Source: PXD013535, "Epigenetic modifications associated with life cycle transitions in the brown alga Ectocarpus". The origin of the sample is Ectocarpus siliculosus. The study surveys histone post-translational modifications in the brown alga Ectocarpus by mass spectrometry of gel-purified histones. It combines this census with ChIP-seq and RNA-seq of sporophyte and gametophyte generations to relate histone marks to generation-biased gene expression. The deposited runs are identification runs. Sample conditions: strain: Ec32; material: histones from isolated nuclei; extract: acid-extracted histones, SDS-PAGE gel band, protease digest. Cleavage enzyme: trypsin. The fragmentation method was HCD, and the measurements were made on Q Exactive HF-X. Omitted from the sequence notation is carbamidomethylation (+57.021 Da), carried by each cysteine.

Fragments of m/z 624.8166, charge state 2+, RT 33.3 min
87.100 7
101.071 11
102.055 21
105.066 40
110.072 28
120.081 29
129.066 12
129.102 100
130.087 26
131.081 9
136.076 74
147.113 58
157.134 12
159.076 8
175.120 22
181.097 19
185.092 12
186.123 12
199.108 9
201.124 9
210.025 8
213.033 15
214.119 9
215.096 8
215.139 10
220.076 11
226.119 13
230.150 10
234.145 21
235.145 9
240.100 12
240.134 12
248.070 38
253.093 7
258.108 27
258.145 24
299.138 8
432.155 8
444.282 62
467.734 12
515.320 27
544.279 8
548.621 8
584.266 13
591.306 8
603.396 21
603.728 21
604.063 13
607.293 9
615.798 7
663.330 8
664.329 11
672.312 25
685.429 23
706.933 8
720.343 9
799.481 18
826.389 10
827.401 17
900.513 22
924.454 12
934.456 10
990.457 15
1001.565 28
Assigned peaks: 129.102 -> y1-H2O, 130.087 -> y1-NH3, 147.113 -> y1, 220.076 -> a2, 248.070 -> b2, 432.155 -> b4-H2O, 444.282 -> y4, 515.320 -> y5, 685.429 -> y7, 900.513 -> y9, 1001.565 -> y10
Peptide call: SCTTNGLAPTVK
Probability correct: 99%
Molecular formula: C51H89N15O19S; Monoisotopic mass: 1247.6180 Da; Share of listed intensity explained: 34%; Cleavages seen: 6 of 11; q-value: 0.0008; Protein match: Glyceraldehyde-3-phosphate dehydrogenase (GAP, D7FSU9)